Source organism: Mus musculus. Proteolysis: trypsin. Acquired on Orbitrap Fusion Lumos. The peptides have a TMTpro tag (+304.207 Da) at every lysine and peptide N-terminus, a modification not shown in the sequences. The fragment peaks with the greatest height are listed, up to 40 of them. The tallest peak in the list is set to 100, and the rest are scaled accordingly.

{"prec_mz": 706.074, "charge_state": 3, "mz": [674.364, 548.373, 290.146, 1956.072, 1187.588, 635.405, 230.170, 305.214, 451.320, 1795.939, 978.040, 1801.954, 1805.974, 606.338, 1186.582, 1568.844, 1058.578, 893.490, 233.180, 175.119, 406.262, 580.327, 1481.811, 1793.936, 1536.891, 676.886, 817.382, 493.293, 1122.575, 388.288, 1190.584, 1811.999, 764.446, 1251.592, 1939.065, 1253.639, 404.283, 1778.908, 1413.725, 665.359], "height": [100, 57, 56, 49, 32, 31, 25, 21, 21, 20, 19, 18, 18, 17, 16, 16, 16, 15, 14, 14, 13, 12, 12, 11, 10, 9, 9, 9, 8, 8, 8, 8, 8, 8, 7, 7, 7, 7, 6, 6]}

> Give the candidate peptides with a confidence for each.
1. TSSPNKEESPK - 99%

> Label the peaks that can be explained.
548.373  y2
635.405  y3
305.214  cleaved tag
451.320  y1
1568.844  b9
893.490  y5
406.262  b1
580.327  b3
1481.811  b8
1536.891  y8
676.886  b7^2+
493.293  b2
764.446  y4